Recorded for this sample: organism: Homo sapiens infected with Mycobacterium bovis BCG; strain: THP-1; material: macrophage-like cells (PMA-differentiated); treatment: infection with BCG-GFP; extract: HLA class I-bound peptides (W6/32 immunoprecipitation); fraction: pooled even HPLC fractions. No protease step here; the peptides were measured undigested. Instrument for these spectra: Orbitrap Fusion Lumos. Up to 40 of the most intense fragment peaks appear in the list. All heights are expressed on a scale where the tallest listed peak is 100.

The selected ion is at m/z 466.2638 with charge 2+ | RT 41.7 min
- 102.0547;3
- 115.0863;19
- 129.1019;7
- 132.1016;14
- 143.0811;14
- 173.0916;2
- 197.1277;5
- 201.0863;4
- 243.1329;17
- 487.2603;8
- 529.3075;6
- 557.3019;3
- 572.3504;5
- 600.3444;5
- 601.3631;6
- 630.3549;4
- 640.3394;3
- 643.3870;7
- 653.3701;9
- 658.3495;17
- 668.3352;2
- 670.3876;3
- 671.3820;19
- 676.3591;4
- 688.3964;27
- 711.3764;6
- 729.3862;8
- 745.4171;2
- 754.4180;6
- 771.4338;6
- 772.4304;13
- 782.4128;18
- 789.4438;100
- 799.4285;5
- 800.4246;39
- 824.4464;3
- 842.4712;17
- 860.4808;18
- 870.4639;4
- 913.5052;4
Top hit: AATSRIAEL
Estimated probability: 99%
Next best: none
Stretches of unproven order: none
Peak labels:
- 102.0547;3 [immonium E]
- 115.0863;19 [a2]
- 129.1019;7 [?]
- 132.1016;14 [y1]
- 143.0811;14 [b2]
- 173.0916;2 [AT internal]
- 197.1277;5 [?]
- 201.0863;4 [AE internal]
- 243.1329;17 [y2-H2O]
- 487.2603;8 [b5]
- 529.3075;6 [?]
- 557.3019;3 [?]
- 572.3504;5 [a6]
- 600.3444;5 [b6]
- 601.3631;6 [y5]
- 630.3549;4 [?]
- 640.3394;3 [?]
- 643.3870;7 [a7]
- 653.3701;9 [b7-H2O]
- 658.3495;17 [?]
- 668.3352;2 [?]
- 670.3876;3 [y6-H2O]
- 671.3820;19 [b7]
- 676.3591;4 [?]
- 688.3964;27 [y6]
- 711.3764;6 [?]
- 729.3862;8 [?]
- 745.4171;2 [?]
- 754.4180;6 [?]
- 771.4338;6 [y7-H2O]
- 772.4304;13 [a8]
- 782.4128;18 [b8-H2O]
- 789.4438;100 [y7]
- 799.4285;5 [?]
- 800.4246;39 [b8]
- 824.4464;3 [?]
- 842.4712;17 [y8-H2O]
- 860.4808;18 [y8]
- 870.4639;4 [?]
- 913.5052;4 [?]